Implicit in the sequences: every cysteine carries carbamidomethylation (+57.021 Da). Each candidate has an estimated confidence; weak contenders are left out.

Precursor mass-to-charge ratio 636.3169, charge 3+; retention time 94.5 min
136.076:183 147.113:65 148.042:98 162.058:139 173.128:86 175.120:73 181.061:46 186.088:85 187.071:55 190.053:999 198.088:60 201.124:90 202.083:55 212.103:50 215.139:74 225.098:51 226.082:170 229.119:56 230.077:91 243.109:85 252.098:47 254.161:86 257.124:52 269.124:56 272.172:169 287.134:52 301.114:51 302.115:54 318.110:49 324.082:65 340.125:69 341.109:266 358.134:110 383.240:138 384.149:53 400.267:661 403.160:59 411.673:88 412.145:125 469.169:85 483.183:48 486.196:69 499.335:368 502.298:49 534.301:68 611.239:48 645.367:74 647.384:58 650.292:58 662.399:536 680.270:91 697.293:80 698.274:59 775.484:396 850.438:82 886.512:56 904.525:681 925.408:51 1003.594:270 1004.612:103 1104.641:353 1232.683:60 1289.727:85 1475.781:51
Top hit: (ac)-M(ox)QNDAGQTVELYVPRK
Confidence in the match: confident, 99%
Modifications: acetylation on the N-terminus and oxidation on M1
Elemental formula: C81H131N23O28S
Calculated mass: 1905.9255 Da
Precursor error: +1.8 ppm
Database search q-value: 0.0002
Protein: Small ribosomal subunit protein eS21 (rps-21, P49197)
Protein's organism: Caenorhabditis elegans
Peak annotations: 190.053 b1, 904.525 y7, 400.267 y3, 662.399 y5, 775.484 y6, 499.335 y4, 1104.641 y9, 1003.594 y8, 136.076 Imm-Y, 162.058 a1, 383.240 y3-NH3, 358.134 int(QND), 230.077 int(ND), 201.124 int(TV), 173.128 int(TV-CO), 254.161 int(PR), 186.088 int(GQ), 243.109 int(QN), 1289.727 y11, 850.438 y15-H2O²⁺, 645.367 y11²⁺, 147.113 y1, 229.119 int(VE), 269.124 int(GQT-H2O), 886.512 y7-H2O, 187.071 int(DA), 202.083 int(ND-CO), 287.134 int(GQT), 257.124 int(AGQ), 301.114 int(NDA), 1475.781 y13, 318.110 b2, 502.298 y8²⁺, 483.183 b4-CH4SO, 611.239 b6-CH4SO

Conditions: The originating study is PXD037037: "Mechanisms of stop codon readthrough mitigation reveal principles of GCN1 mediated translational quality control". The study's record names Caenorhabditis elegans and Homo sapiens. The enzyme used for digestion was trypsin. Data were collected with HCD fragmentation on Q Exactive HF.